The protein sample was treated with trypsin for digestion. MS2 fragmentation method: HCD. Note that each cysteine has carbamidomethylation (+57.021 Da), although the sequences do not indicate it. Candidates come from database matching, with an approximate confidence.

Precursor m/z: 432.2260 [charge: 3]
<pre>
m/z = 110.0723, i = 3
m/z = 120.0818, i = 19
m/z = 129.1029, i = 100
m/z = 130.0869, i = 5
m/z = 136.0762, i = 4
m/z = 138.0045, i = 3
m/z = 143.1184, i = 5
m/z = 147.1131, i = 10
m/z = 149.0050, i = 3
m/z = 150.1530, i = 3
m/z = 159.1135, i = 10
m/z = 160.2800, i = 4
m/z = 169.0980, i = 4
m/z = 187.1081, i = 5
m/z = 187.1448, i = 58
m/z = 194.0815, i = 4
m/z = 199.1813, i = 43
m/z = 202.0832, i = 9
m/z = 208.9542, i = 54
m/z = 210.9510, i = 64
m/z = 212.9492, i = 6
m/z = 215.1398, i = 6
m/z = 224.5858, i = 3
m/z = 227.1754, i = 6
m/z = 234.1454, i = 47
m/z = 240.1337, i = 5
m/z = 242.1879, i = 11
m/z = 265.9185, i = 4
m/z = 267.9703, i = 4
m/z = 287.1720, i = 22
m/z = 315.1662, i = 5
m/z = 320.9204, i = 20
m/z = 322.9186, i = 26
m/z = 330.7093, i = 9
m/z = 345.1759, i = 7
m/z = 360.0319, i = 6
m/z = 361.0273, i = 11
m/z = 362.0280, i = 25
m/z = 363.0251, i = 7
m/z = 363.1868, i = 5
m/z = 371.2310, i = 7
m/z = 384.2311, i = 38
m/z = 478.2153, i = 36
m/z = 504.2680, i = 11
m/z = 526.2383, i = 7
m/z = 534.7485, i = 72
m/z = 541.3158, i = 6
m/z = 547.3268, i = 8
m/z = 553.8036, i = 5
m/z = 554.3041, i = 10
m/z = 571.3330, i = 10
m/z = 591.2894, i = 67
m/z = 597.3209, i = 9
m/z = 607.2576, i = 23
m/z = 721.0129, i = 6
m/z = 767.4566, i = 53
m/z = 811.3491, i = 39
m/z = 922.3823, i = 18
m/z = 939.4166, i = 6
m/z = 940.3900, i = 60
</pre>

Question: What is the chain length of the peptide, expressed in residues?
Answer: 11 residues.

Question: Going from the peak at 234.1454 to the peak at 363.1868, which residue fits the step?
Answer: With a residue mass of 129.0426, glutamate (E) matches the gap of 129.0414.

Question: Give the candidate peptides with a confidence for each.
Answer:
1) LLKEGFEN[+0.9840]ESK, high

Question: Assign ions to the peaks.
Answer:
* 120.0818 = imm(F)
* 129.1029 = y1-H2O
* 130.0869 = y1-NH3
* 147.1131 = y1
* 199.1813 = a2
* 227.1754 = b2
* 234.1454 = y2
* 242.1879 = internal LK
* 315.1662 = internal KEG
* 345.1759 = y3-H2O
* 363.1868 = y3
* 371.2310 = internal LKE
* 478.2153 = y4
* 526.2383 = y9-NH3++
* 534.7485 = y9++
* 591.2894 = y10++
* 607.2576 = y5
* 811.3491 = y7
* 922.3823 = y8-H2O
* 940.3900 = y8

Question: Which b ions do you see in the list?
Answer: b2.

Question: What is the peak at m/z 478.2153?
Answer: The peak at m/z 478.2153 comes from y4, that is, the last 4 residues (NESK), charge 1+.